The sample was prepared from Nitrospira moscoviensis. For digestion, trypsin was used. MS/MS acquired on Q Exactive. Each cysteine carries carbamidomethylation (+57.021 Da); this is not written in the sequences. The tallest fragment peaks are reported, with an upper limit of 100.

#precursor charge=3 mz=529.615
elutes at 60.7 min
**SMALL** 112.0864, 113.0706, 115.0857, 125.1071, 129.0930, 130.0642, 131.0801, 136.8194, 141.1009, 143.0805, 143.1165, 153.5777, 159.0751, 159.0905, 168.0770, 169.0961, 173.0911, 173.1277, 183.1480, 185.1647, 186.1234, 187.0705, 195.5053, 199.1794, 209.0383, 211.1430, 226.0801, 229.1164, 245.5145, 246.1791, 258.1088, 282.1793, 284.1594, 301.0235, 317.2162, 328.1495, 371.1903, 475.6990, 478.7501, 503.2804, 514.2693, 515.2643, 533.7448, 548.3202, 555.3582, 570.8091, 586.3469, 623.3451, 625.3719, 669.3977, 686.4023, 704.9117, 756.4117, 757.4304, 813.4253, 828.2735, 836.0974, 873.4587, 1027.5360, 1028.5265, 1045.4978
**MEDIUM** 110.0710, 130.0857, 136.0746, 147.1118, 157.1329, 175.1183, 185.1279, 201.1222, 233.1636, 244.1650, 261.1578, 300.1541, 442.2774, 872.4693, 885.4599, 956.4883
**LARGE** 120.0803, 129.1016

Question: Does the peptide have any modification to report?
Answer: No modification to report.

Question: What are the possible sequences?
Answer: FLADIAAEMGRPAPK [very strong, 99%]

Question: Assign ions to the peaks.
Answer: 120.0803 [F immonium], 129.1016 [y1-18], 233.1636 [a2], 147.1118 [y1], 300.1541 [int. LAD], 130.0857 [y1-17], 956.4883 [y9], 244.1650 [y2], 885.4599 [y8], 261.1578 [b2], 1027.5360 [y10], 371.1903 [int. ADIA], 625.3719 [y6], 514.2693 [y10^2], 756.4117 [y7], 112.0864 [R-17 immonium], 478.7501 [y9^2], 570.8091 [y11^2]

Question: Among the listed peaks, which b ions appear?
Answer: b2.